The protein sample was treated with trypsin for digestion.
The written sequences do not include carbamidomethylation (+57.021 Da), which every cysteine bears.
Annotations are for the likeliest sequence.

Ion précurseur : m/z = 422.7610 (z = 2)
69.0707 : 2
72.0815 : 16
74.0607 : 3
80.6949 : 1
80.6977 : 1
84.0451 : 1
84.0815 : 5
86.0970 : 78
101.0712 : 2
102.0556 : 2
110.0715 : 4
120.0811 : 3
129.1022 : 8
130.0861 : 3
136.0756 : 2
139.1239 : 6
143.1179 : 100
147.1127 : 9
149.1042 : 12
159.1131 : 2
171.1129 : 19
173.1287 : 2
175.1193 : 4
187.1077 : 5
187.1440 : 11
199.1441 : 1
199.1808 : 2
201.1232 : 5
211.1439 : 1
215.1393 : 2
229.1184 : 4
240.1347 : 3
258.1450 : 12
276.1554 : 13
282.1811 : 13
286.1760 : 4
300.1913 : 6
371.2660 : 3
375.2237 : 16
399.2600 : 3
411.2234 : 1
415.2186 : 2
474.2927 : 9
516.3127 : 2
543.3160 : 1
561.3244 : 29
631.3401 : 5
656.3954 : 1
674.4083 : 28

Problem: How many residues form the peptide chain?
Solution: It contains 8 residues.

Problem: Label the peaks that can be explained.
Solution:
ion	m/z
imm V	72.0815
imm E-H2O	84.0451
imm K-NH3	84.0815
imm L/I	86.0970
imm E	102.0556
y1-H2O	129.1022
y1-NH3	130.0861
a2	143.1179
y1	147.1127
internal SV-CO	159.1131
b2	171.1129
internal LS-CO	173.1287
internal SV	187.1077
internal VV	199.1441
internal LS	201.1232
internal VE	229.1184
y2-H2O	258.1450
y2	276.1554
internal LSV-H2O	282.1811
internal SVV	286.1760
internal LSV	300.1913
y3	375.2237
internal LSVV	399.2600
internal SVVE	415.2186
y4	474.2927
y5-H2O	543.3160
y5	561.3244
y6-H2O	656.3954
y6	674.4083

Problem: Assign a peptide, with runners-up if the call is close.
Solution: GILSVVEK
Estimated probability: 99%
Runners-up: none in contention

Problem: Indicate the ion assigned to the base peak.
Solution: Peak m/z 143.1179 -> a2: the first 2 residues (GI), charge 1+, minus CO.